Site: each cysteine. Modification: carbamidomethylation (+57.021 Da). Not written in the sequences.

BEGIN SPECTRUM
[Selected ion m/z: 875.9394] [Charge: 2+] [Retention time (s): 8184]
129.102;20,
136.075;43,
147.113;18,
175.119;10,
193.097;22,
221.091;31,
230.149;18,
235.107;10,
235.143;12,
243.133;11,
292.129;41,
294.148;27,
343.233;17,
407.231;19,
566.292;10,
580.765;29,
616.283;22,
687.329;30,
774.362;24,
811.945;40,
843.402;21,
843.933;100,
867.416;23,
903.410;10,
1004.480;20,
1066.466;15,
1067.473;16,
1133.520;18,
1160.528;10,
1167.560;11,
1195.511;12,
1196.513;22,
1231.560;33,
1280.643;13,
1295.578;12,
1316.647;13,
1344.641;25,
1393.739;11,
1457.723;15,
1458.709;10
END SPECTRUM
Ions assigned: y1-H2O (129.102), y1 (147.113), y2-CH4SO (230.149), y2 (294.148), y3-CH4SO (343.233), y3 (407.231), b9++ (580.765), b10++ (616.283), prec-CH4SO++ (843.933), prec-NH3++ (867.416), b9 (1160.528), b10-CH4SO (1167.560), b10 (1231.560), b11-CH4SO (1280.643), y11-H2O (1316.647), b11 (1344.641), b12 (1457.723)
Call: M(ox)LRENLEEEAILM(ox)K - 0.90
Mods: oxidation on M1 and oxidation on M13
Molecular formula: C73H127N19O26S2
Monoisotopic mass: 1749.8641 Da
Error: +0.1 ppm
Protein: NADH dehydrogenase [ubiquinone] 1 alpha subcomplex subunit 13 (ndufa13, Q6PC49)
Position in protein: 86-99
Observed mass: 1749.864 Da
Residues the ladder does not order: M1-E9
Another precursor seems to contribute: GYAYVEYESPEDAQK/2 at m/z 874.89, with b2 (221.091), b3 (292.129), y6 (687.329), y7 (774.362), y9 (1066.466), y10 (1195.511)

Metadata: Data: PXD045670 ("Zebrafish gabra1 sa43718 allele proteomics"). Origin (species): Danio rerio. Conditions of this sample: material: whole brain homogenate. For digestion, trypsin was used. Acquisition was done on Q Exactive.